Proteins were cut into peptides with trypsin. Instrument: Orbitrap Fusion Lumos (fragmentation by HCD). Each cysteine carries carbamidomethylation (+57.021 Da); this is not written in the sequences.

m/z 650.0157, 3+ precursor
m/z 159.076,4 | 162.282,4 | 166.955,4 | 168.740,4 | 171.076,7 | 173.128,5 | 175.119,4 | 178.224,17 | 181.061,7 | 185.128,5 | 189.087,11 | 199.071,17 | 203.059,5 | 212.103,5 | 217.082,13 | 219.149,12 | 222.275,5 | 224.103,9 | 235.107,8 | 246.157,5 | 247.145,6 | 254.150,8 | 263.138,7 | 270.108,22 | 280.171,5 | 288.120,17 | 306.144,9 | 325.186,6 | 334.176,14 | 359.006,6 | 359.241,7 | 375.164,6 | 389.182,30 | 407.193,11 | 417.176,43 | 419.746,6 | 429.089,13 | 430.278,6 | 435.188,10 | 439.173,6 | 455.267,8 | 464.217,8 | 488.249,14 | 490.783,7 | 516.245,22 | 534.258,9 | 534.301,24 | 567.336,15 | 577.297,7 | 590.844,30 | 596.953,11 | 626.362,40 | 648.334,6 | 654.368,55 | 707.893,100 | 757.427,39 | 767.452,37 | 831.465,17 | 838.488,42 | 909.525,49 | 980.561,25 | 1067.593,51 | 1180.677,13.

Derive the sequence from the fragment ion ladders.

The precursor m/z of 650.0157 at charge 3+ translates to a neutral mass of 1947.025 Da.

Here is the y series, read from the C-terminus and starting from water plus a proton (19.018):
y1 175.119: +156.101 = R
y2 246.157: +71.038 = A
y3 359.241: +113.084 = L/I
y4 430.278: +71.037 = A
y5 567.336: +137.058 = H
y6 654.368: +87.032 = S
y7 767.452: +113.084 = L/I
y8 838.488: +71.036 = A
y9 909.525: +71.037 = A
y10 980.561: +71.036 = A
y11 1067.593: +87.032 = S
y12 1180.677: +113.084 = L/I
From the last y ion up to MH+: 767.36 = an unread stretch

The b series is read from the N-terminus and starts from a proton (1.007):
b2 217.082: +216.075 = a gap consistent with D + T, or E + S
b3 288.120: +71.038 = A
b4 435.188: +147.068 = F
b5 534.258: +99.070 = V

Across the two ladders, b 534.258 to the complement of y 1180.677: 234.10 = a gap consistent with A + Y, or F + S, or H + P

Putting the steps together: [gap 216.075]AFV[gap 234.10]LSAAALSHALAR. This is not a full sequence. L is written for L/I.

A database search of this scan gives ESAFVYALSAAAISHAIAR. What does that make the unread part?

- ES: calculated 216.075, observed 216.075
- YA: calculated 234.100, observed 234.10
Peptide mass: 1947.021 Da (calculated).

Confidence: 0.99
Ion assignments: 175.119 = y1; 246.157 = y2; 359.241 = y3; 430.278 = y4; 567.336 = y5; 654.368 = y6; 767.452 = y7; 838.488 = y8; 419.746 = y8++; 909.525 = y9; 455.267 = y9++; 980.561 = y10; 490.783 = y10++; 1067.593 = y11; 534.301 = y11++; 1180.677 = y12; 590.844 = y12++; 626.362 = y13++; 707.893 = y14++; 757.427 = y15++; 217.082 = b2; 288.120 = b3; 435.188 = b4; 534.258 = b5; 199.071 = b2-H2O; 270.108 = b3-H2O; 417.176 = b4-H2O; 516.245 = b5-H2O; 189.087 = a2; 407.193 = a4; 159.076 = int(SA); 185.128 = int(AL); 219.149 = int(FV-CO); 235.107 = int(YA); 247.145 = int(FV); 263.138 = int(VY); 306.144 = int(SAF); 334.176 = int(VYA)